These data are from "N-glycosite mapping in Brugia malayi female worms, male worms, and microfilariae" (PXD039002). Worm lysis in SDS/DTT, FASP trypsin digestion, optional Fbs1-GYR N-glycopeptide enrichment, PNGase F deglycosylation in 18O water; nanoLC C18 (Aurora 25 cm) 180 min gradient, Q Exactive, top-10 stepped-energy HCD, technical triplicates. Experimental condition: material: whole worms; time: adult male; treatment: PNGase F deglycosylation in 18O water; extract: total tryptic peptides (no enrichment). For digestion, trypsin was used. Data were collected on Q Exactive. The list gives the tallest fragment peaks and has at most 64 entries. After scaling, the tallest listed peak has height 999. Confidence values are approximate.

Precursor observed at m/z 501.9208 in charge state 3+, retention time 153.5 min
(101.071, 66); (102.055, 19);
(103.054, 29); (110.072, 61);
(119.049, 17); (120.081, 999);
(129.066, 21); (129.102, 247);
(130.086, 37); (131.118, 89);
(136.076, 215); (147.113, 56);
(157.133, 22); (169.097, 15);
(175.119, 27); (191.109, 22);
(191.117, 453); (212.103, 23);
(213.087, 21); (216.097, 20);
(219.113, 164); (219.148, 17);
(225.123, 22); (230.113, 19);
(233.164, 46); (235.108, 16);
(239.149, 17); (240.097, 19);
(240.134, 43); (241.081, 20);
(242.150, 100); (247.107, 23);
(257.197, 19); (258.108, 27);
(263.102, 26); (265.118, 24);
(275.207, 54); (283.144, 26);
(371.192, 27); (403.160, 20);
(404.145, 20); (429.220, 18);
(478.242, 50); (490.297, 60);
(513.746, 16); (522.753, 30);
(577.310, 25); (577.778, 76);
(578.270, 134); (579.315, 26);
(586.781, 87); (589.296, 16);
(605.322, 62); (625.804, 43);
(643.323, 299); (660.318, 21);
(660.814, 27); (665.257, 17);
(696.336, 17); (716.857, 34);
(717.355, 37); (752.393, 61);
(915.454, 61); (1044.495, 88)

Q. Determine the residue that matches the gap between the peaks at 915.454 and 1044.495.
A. Observed difference: 129.041. Matching residue: glutamate (E). Residue mass: 129.043.

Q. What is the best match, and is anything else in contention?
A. AFLQEYFDSQKK
Confidence: very high, 99%

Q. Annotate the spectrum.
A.
101.071 → Q immonium
102.055 → E immonium
120.081 → F immonium
129.102 → y1-H2O
130.086 → y1-NH3
136.076 → Y immonium
147.113 → y1
191.117 → a2
216.097 → int SQ
219.113 → b2
230.113 → int QE-CO
235.108 → int FD-CO
240.097 → int QE-H2O
242.150 → int LQ
257.197 → y2-H2O
258.108 → int QE
263.102 → int FD
275.207 → y2
371.192 → int LQE
429.220 → y10(3+)
478.242 → y11(3+)
490.297 → y4
513.746 → y8-H2O(2+)
522.753 → y8(2+)
577.778 → y9-H2O(2+)
578.270 → y9-NH3(2+)
586.781 → y9(2+)
589.296 → b5
605.322 → y5
643.323 → y10(2+)
716.857 → y11(2+)
717.355 → y11(2+) iso1
752.393 → y6
915.454 → y7
1044.495 → y8